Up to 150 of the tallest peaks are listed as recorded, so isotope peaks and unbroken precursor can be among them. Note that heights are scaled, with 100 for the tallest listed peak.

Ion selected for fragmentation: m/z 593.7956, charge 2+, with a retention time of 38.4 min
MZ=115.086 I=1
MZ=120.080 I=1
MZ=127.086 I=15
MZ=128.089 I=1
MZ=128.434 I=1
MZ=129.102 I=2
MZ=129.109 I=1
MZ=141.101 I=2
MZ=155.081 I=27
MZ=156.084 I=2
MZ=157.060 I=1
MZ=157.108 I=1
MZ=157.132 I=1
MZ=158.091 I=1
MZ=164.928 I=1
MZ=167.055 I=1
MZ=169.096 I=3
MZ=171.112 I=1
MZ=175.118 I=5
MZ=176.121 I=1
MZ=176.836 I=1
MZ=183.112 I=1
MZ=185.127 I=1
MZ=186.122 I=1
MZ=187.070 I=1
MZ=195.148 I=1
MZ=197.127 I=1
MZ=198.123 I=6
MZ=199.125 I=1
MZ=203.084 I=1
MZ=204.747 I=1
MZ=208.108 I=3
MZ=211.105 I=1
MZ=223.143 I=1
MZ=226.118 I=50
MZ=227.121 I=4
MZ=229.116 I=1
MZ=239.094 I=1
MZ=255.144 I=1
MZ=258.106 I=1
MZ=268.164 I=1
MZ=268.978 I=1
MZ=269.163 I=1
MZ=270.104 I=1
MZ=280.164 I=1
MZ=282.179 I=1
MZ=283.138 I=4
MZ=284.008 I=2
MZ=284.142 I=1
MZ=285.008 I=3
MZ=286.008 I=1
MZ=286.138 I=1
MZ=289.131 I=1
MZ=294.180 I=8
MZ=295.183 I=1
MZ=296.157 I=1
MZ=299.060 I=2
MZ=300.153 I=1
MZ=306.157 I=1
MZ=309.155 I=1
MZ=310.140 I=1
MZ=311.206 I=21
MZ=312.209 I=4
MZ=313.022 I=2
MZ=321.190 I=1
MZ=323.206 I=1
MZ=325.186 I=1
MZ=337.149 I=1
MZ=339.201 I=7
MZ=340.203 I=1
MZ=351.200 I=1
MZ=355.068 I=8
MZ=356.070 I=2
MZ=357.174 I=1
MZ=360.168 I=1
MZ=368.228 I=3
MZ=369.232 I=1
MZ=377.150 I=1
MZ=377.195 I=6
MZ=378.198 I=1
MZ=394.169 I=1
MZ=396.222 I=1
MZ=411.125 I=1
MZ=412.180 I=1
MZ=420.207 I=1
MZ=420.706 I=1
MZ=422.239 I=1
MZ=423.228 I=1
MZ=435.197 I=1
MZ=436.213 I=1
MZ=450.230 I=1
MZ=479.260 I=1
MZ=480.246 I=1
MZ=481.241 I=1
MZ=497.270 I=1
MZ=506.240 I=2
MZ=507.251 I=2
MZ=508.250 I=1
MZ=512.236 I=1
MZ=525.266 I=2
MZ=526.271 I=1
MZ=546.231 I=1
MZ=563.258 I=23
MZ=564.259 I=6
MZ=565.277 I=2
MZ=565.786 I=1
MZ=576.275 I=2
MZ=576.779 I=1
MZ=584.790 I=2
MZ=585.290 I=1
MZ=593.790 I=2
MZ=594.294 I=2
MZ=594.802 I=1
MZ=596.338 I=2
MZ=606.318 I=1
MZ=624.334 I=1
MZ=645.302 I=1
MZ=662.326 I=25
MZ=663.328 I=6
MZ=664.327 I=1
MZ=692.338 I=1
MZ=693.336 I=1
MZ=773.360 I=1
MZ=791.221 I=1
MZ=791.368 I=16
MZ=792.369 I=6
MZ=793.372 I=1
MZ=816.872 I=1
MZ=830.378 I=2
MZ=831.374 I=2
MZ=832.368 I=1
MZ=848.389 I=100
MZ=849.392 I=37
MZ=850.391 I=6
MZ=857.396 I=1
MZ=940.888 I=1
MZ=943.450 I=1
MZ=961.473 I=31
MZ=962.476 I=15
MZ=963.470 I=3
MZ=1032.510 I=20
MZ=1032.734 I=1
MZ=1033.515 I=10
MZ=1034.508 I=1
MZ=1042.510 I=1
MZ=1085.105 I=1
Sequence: GPALGEVGEAMR 99%
Calculated monoisotopic mass: 1185.5812 Da; Error: -3.8 ppm; Intensity explained: 87%; Bonds covered: 10 of 11; Species: Homo sapiens; Order not fixed by the main ion series: G1-P2
What each peak is: 127.086 [a2]; 128.089 [a2+i]; 141.101 [internal-PA-CO]; 155.081 [b2]; 156.084 [b2+i]; 157.108 [y1-H2O]; 157.132 [internal-AL-CO]; 158.091 [y1-NH3]; 169.096 [internal-PA]; 171.112 [internal-LG]; 175.118 [y1]; 176.121 [y1+i]; 185.127 [internal-AL]; 187.070 [internal-GE]; 198.123 [a3]; 199.125 [a3+i]; 203.084 [internal-AM]; 208.108 [b3-H2O]; 211.105 [internal-EV-H2O]; 226.118 [b3]; 227.121 [b3+i]; 229.116 [internal-EV]; 258.106 [internal-GEA]; 282.179 [internal-PAL]; 286.138 [internal-GEV]; 289.131 [y2-NH3]; 300.153 [internal-LGE]; 306.157 [y2]; 311.206 [a4]; 312.209 [a4+i]; 321.190 [b4-H2O]; 339.201 [b4]; 340.203 [b4+i]; 357.174 [internal-VGEA]; 360.168 [y3-NH3]; 368.228 [a5]; 369.232 [a5+i]; 377.195 [y3]; 378.198 [y3+i]; 396.222 [b5]; 481.241 [y9²⁺]; 497.270 [a6]; 506.240 [y4]; 507.251 [b6-H2O]; 508.250 [b6-H2O+i]; 525.266 [b6]; 526.271 [b6+i]; 546.231 [y5-NH3]; 563.258 [y5]; 564.259 [y5+i]; 584.790 [precursor-H2O²⁺]; 585.290 [precursor-H2O²⁺+i]; 596.338 [a7]; 606.318 [b7-H2O]; 624.334 [b7]; 645.302 [y6-NH3]; 662.326 [y6]; 663.328 [y6+i]; 664.327 [y6+2i]; 773.360 [y7-H2O]; 791.368 [y7]; 792.369 [y7+i]; 793.372 [y7+2i]; 830.378 [y8-H2O]; 848.389 [y8]; 849.392 [y8+i]; 850.391 [y8+2i]; 961.473 [y9]; 962.476 [y9+i]; 1032.510 [y10]; 1033.515 [y10+i]

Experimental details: Biological source: Homo sapiens. Dissociation method: HCD.